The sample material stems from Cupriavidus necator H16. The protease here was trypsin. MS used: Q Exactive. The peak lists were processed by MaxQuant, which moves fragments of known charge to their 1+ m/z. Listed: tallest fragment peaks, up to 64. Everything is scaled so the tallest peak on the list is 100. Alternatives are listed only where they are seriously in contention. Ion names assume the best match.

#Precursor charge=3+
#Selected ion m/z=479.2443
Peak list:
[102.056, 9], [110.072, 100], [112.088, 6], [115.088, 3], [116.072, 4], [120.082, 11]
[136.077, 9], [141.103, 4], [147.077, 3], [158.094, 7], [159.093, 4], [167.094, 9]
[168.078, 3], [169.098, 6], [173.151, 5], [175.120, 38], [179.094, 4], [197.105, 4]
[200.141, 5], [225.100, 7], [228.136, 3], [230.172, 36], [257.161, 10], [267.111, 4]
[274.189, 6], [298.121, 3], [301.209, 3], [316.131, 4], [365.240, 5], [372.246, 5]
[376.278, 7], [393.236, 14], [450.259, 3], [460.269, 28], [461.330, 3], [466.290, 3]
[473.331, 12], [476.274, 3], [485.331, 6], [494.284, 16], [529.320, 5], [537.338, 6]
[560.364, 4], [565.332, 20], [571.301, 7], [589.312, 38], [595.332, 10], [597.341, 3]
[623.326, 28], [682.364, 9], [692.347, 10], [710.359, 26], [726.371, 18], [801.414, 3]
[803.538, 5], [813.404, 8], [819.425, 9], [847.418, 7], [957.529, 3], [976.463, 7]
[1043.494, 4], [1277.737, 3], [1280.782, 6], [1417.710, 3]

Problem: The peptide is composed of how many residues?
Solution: Length: 9 residues.

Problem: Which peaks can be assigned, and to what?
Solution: 175.120 = y1+ | 274.189 = y2+ | 460.269 = y3+ | 589.312 = y4+ | 726.371 = y5+ | 813.404 = y6+ | 1043.494 = y8+ | 393.236 = b1+ | 494.284 = b2+ | 623.326 = b3+ | 710.359 = b4+ | 847.418 = b5+ | 976.463 = b6+ | 158.094 = y1-NH3+ | 257.161 = y2-NH3+ | 571.301 = y4-H2O+ | 476.274 = b2-H2O+ | 692.347 = b4-H2O+ | 365.240 = a1+ | 466.290 = a2+ | 595.332 = a3+ | 682.364 = a4+ | 819.425 = a5+ | 197.105 = int(SH-CO) | 225.100 = int(SH) | 267.111 = int(HE) | 298.121 = int(EW-H2O) | 316.131 = int(EW) | 102.056 = E immonium | 110.072 = H immonium | 112.088 = R-NH3 immonium | 136.077 = Y immonium | 159.093 = W immonium | 230.172 = cleaved tag

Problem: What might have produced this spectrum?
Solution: (+229.16)-YTESHEWVR (confidence 0.99)

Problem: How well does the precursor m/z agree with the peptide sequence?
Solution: The deviation from the calculated m/z of 479.2438 is +1.1 ppm.

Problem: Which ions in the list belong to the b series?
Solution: b1, b2, b3, b4, b5 and b6.